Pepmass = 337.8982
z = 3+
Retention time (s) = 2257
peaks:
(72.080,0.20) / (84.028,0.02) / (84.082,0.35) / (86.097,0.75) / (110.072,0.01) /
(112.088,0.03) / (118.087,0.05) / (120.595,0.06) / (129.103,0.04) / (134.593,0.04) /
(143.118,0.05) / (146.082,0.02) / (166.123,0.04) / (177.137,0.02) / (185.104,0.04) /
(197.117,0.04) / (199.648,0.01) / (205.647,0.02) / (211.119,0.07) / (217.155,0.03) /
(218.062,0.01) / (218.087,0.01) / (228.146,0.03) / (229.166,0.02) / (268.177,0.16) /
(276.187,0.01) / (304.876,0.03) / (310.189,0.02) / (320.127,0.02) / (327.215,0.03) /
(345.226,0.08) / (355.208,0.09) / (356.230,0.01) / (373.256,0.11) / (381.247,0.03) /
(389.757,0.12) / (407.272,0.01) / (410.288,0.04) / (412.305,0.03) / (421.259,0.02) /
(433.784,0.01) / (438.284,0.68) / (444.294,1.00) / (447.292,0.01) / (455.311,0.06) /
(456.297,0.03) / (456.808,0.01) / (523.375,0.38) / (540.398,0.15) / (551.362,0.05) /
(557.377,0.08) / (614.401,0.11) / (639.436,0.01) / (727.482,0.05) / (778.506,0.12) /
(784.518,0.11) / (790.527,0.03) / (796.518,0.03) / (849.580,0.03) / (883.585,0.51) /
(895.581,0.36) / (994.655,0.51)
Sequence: KRLGIARVV, 99%
Modifications: none
Theoretical neutral mass: 1010.6713 Da
Precursor mass error: +1.5 ppm
Share of listed intensity explained: 65%
Bonds covered: 8 of 8
Taxon: Homo sapiens
Residues the ladder does not order: none
Fragment assignments:
- Imm-V, 72.080
- Imm-K-NH3, 84.082
- Imm-L/I, 86.097
- Imm-R-NH3, 112.088
- y1, 118.087
- b2-NH3++, 134.593
- b3++, 199.648
- y2, 217.155
- internal-AR, 228.146
- b2-NH3, 268.177
- b5-NH3++, 276.187
- internal-RLG, 327.215
- y3-NH3, 356.230
- y3, 373.256
- b7-NH3++, 389.757
- y8-NH3++, 433.784
- b4-NH3, 438.284
- y4, 444.294
- b4, 455.311
- b5-NH3, 551.362
- y5, 557.377
- y6, 614.401
- b6, 639.436
- y7, 727.482
- b7-NH3, 778.506
- y8, 883.585

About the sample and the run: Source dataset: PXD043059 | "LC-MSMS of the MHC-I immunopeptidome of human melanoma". The sample originates from Homo sapiens. Recorded for this sample: extract: MHC class I immunoprecipitated peptides. No protease digestion was performed before the peptides were measured. Note that the instrument was orbitrap.